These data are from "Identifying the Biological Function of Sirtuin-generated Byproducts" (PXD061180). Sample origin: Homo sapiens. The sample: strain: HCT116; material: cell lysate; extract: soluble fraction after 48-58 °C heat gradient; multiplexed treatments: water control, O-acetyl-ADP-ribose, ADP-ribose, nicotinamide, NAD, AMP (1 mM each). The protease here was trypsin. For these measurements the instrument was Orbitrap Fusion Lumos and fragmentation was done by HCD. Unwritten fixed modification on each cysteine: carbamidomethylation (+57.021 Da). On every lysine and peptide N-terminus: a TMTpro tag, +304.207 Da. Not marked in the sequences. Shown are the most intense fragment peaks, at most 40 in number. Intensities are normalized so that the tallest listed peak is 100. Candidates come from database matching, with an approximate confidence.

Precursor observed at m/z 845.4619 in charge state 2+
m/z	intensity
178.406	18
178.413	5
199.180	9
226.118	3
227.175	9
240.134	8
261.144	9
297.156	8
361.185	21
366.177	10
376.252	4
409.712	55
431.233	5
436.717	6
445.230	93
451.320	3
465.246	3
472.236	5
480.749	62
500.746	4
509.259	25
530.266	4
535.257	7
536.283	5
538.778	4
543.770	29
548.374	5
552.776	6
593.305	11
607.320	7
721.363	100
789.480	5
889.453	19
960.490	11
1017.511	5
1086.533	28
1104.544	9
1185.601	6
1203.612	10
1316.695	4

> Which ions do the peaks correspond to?
261.144 = y2 +LE, 376.252 = b1 +A, 536.283 = b2 +C, 607.320 = b3 +A, 721.363 = b4 +N, 889.453 = b6 +PA, 960.490 = b7 +A, 1017.511 = b8 +G, 1104.544 = b9 +S, 1203.612 = b10 +V, 1316.695 = b11 +I, 1086.533 = b9-18, 1185.601 = b10-18, 240.134 = internal-PAA, 297.156 = internal-PAAG

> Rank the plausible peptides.
- ACANPAAGSVILLE (prob. 99%)

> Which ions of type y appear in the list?
y2.

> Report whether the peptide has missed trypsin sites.
Missed cleavages: none.

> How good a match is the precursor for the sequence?
The theoretical value, m/z 845.4619, yields a relative error of 0.0 ppm.